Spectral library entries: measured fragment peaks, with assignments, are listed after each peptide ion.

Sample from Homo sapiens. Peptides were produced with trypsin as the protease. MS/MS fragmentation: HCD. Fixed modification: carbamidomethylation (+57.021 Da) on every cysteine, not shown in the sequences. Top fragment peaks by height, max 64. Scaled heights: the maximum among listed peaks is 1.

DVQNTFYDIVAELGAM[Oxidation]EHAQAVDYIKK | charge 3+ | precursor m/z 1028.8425
m=120.080 i=0.118 (immonium F)
m=129.102 i=0.547 (y1-H2O)
m=136.076 i=0.180 (immonium Y)
m=147.113 i=0.152 (y1)
m=187.108 i=1.000 (a2)
m=215.103 i=0.472 (b2)
m=216.098 i=0.179 (internal NT)
m=226.082 i=0.171
m=229.117 i=0.091 (internal DI)
m=232.128 i=0.092
m=242.186 i=0.135 (internal IK)
m=243.109 i=0.291 (internal QN)
m=257.196 i=0.105 (y2-H2O)
m=275.207 i=0.514 (y2)
m=279.097 i=0.115 (internal YD)
m=309.119 i=0.105
m=325.149 i=0.100 (b3-H2O)
m=326.146 i=0.194 (internal QNT-H2O)
m=327.129 i=0.234
m=328.185 i=0.093 (internal DIV)
m=343.161 i=0.377 (b3)
m=344.157 i=0.094 (internal QNT)
m=388.292 i=0.124 (y3)
m=392.181 i=0.182 (internal YDI)
m=426.166 i=0.185 (internal FYD)
m=428.192 i=0.150
m=429.176 i=0.095
m=446.202 i=0.117
m=457.203 i=0.099 (b4)
m=474.198 i=0.173
m=527.212 i=0.103 (internal TFYD)
m=539.248 i=0.095 (internal FYDI)
m=540.239 i=0.179 (b5-H2O)
m=551.354 i=0.379 (y4)
m=558.252 i=0.343 (b5)
m=641.252 i=0.092
m=666.384 i=0.236 (y5)
m=687.306 i=0.121 (b6-H2O)
m=788.892 i=0.169 (y14++)
m=836.482 i=0.116 (y7)
m=845.432 i=0.109 (y15++)
m=877.953 i=0.093
m=913.477 i=0.206 (y17-CH4SO++)
m=945.473 i=0.273 (y17++)
m=963.017 i=0.148
m=964.538 i=0.115 (y8)
m=995.012 i=0.237 (y18++)
m=1026.423 i=0.099
m=1035.580 i=0.190 (y9)
m=1109.062 i=0.177 (y20++)
m=1159.088 i=0.091
m=1172.638 i=0.149 (y10)
m=1191.103 i=0.147
m=1232.122 i=0.111 (y22-CH4SO++)
m=1264.118 i=0.108 (y22++)
m=1264.641 i=0.172
m=1301.681 i=0.139 (y11)
m=1314.636 i=0.089
m=1512.778 i=0.292 (y14-CH4SO)
m=1551.731 i=0.100
m=1576.778 i=0.213 (y14)
m=1625.850 i=0.123
m=1689.866 i=0.130 (y15)
m=1818.883 i=0.091 (y16)
Assignment confidence: firm

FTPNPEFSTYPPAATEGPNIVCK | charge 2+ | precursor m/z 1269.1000
m=120.081 i=0.130 (immonium F)
m=136.076 i=0.039 (immonium Y)
m=137.116 i=0.030
m=138.055 i=0.053
m=167.081 i=0.030
m=173.128 i=0.029
m=175.119 i=0.033
m=179.048 i=0.037
m=184.108 i=0.034 (internal PN-CO)
m=185.127 i=0.097
m=199.107 i=0.034 (internal TP)
m=201.123 i=0.040
m=204.086 i=0.028
m=212.103 i=0.241 (internal PN)
m=227.102 i=0.128 (internal PE)
m=249.122 i=0.063 (b2)
m=307.142 i=0.082 (y2)
m=316.149 i=0.025
m=374.170 i=0.164 (internal PEF)
m=406.210 i=0.075 (y3)
m=421.171 i=0.075
m=435.270 i=0.035
m=438.198 i=0.151 (internal PNPE)
m=438.231 i=0.027 (internal PPAAT)
m=443.191 i=0.058 (b4-NH3)
m=445.280 i=0.040
m=461.202 i=0.036 (internal PEFS)
m=549.302 i=0.035
m=567.278 i=0.027 (internal PPAATE)
m=585.264 i=0.120 (internal PNPEF)
m=655.273 i=0.028
m=672.298 i=0.031 (internal PNPEFS)
m=689.295 i=0.026
m=697.317 i=0.036
m=707.301 i=0.037
m=712.658 i=0.056
m=725.312 i=0.028 (internal PEFSTY)
m=730.389 i=0.072 (y6)
m=737.320 i=0.029
m=747.433 i=0.027
m=755.337 i=0.037
m=787.413 i=0.187 (y7)
m=835.391 i=0.030
m=897.447 i=0.028
m=897.938 i=0.081
m=902.443 i=0.025
m=916.453 i=0.026 (y8)
m=918.402 i=0.029
m=948.478 i=0.036
m=999.445 i=0.213
m=1017.499 i=0.072 (y9)
m=1040.560 i=0.032
m=1047.548 i=0.091
m=1088.534 i=0.078 (y10)
m=1253.612 i=0.331
m=1256.620 i=0.121 (y12)
m=1263.615 i=0.075
m=1276.149 i=0.076
m=1335.662 i=0.076 (y13-H2O)
m=1353.680 i=1.000 (y13)
m=1516.736 i=0.086 (y14)
m=1704.824 i=0.036 (y16)
m=1740.954 i=0.135
m=1750.948 i=0.080
Assignment confidence: firm

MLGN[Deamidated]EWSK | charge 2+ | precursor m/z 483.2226
m=110.072 i=0.032
m=111.044 i=0.084
m=111.397 i=0.025
m=111.404 i=0.020
m=120.073 i=0.011
m=120.081 i=0.036
m=125.663 i=0.011
m=129.055 i=0.032
m=129.065 i=0.013
m=129.102 i=0.096 (y1-H2O)
m=130.086 i=0.016 (y1-NH3)
m=132.081 i=0.014
m=139.069 i=0.012
m=142.238 i=0.011
m=143.118 i=0.017
m=147.113 i=0.035 (y1)
m=166.086 i=0.017
m=169.134 i=0.015
m=171.149 i=0.032
m=172.115 i=0.508
m=172.129 i=0.029
m=175.119 i=0.024
m=176.107 i=0.015
m=216.134 i=0.025 (y2-H2O)
m=217.137 i=1.000 (a2)
m=220.108 i=0.024
m=223.550 i=0.016
m=233.165 i=0.017
m=234.144 i=0.074 (y2)
m=237.134 i=0.124
m=245.132 i=0.102 (b2)
m=253.140 i=0.425
m=302.149 i=0.022 (b3)
m=336.174 i=0.019
m=342.107 i=0.029
m=350.217 i=0.039
m=360.122 i=0.026
m=418.208 i=0.079
m=422.694 i=0.026
m=428.193 i=0.026
m=446.203 i=0.097
m=464.214 i=0.308
m=575.245 i=0.080
m=664.288 i=0.039 (y5)
m=703.295 i=0.026
m=704.312 i=0.024
m=710.848 i=0.023
m=718.381 i=0.058
m=721.315 i=0.721 (y6)
m=722.636 i=0.021
m=834.403 i=0.138 (y7)
m=844.391 i=0.021
Assignment confidence: firm